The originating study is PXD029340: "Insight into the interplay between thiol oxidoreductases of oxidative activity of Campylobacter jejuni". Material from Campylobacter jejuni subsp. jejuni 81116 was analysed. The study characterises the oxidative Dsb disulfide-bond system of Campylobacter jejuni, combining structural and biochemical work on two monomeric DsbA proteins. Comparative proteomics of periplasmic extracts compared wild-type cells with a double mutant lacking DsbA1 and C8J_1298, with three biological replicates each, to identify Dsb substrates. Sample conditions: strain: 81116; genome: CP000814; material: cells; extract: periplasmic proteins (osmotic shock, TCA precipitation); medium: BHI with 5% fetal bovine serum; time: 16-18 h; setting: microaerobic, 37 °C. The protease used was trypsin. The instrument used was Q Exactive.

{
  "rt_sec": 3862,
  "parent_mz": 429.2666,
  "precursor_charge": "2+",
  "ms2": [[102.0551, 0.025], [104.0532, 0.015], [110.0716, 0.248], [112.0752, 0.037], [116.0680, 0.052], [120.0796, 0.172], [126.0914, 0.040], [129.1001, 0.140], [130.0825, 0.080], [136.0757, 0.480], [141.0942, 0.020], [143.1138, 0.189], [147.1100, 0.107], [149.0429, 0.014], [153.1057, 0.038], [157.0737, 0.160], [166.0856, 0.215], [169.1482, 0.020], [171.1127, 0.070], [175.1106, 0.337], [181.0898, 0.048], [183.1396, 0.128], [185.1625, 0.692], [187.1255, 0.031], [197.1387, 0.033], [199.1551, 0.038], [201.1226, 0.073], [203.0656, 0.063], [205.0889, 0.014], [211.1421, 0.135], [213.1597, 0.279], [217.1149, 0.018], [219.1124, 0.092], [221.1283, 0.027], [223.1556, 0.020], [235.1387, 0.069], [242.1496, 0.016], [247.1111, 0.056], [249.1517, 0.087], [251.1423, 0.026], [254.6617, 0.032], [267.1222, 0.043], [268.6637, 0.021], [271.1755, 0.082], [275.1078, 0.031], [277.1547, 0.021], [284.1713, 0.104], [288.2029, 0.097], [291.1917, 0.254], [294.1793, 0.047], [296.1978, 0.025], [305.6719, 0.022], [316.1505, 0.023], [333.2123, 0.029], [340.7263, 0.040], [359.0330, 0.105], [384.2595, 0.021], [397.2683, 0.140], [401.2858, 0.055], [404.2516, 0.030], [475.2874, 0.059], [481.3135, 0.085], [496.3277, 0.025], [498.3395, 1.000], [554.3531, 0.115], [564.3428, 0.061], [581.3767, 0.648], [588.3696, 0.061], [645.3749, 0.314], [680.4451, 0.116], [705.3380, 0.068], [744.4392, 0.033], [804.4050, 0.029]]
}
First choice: LVM[+15.9949]PLLR
Conf.: firm, 99%
Other contenders: none in contention
Elemental formula: C39H72N10O9S; Precursor mass error: -2.1 ppm; Explained intensity: 44%; Bonds covered: 5 of 6; Organism: Campylobacter jejuni; Neutral mass: 856.519 Da; Order taken from the database: L6-R7
Peaks accounted for:
498.34: y4
185.16: a2
581.38: y5-CH4SO
645.37: y5
213.16: b2
397.27: parent-CH4SO²⁺
680.45: y6-CH4SO
288.20: y2
481.31: y4-NH3
271.18: y2-NH3
401.29: y3
744.44: y6
296.20: b3-CH4SO
384.26: y3-NH3
104.05: imm(M)